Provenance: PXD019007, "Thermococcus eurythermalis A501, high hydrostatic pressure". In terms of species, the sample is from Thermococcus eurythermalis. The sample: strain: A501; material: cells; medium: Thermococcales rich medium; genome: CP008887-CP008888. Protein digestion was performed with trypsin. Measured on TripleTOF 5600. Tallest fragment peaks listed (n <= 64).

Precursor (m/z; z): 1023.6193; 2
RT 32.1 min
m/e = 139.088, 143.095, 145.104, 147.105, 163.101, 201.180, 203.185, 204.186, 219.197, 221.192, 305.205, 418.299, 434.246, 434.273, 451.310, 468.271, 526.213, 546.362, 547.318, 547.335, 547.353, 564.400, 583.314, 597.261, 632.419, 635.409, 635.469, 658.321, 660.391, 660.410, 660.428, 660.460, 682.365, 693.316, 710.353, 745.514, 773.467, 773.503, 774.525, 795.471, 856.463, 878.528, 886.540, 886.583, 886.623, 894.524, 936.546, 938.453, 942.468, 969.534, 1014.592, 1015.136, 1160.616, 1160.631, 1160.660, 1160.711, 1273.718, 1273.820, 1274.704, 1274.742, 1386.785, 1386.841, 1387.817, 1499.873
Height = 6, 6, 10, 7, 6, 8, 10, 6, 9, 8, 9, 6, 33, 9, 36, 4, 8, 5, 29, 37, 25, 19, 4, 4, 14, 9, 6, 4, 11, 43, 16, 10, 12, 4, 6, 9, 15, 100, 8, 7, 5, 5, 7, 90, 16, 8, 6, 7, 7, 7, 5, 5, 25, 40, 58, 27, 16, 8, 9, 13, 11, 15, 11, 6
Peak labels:
- 451.31: y1
- 564.40: y2
- 878.53: y5
- 468.27: y6++
- 1160.66: y8
- 1273.72: y9
- 1386.84: y10
- 1499.87: y11
- 434.25: b1
- 547.34: b2
- 660.43: b3
- 773.50: b4
- 886.58: b5
- 632.42: a3
- 597.26: int(PQGNEA)
Interpretation: (itraq8)-ELIILPQGNEALK(itraq8) [0.99]
PTMs: an iTRAQ 8-plex tag on the N-terminus and an iTRAQ 8-plex tag on K13 | Molecular formula: C79[13C]14H160N22[15N]2O26 | Cleavages seen: 9 of 12 | Protein: UPF0251 protein TEU_10255 (TEU_10255, A0A097QW33) | Precursor neutral mass: 2045.224 Da | Order not shown by the fragments: P6-Q7, N9-A11